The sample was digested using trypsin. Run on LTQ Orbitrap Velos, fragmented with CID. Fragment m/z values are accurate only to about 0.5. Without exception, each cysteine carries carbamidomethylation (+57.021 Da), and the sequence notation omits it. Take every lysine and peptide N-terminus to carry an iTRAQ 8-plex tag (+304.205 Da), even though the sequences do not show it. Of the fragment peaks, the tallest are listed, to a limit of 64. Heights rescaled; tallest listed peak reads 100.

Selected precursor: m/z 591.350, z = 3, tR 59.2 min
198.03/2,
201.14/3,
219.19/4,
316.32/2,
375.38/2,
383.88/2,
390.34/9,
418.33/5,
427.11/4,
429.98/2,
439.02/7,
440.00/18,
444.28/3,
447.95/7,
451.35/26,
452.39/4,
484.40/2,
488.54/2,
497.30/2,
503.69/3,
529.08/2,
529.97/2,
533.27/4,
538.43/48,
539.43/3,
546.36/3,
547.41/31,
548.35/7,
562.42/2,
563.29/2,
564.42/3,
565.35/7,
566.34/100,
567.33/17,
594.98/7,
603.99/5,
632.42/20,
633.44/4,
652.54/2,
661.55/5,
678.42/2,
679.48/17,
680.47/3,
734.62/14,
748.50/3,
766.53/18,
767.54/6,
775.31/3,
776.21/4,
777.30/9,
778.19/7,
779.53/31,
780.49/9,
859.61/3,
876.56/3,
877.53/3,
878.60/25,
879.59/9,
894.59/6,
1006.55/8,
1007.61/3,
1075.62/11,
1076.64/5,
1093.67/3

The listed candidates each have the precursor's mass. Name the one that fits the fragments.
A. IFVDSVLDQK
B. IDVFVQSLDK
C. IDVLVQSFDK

Result: B, IDVFVQSLDK. Counting the matched b and y ions gives 6 for A, 15 for B and 5 for C.

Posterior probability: 0.99
Annotated peaks: 451.35: y1; 566.34: y2; 679.48: y3; 766.53: y4; 894.59: y5; 447.95: y5^2; 497.30: y6^2; 418.33: b1; 632.42: b3; 779.53: b4; 878.60: b5; 440.00: b5^2; 1006.55: b6; 1093.67: b7; 547.41: b7^2; 603.99: b8^2; 748.50: y4-18; 876.56: y5-18; 1075.62: b7-18; 538.43: b7-18^2; 390.34: a1; 452.39: y1 isotope; 567.33: y2 isotope; 633.44: b3 isotope; 680.47: y3 isotope; 767.54: y4 isotope; 780.49: b4 isotope; 879.59: b5 isotope; 1007.61: b6 isotope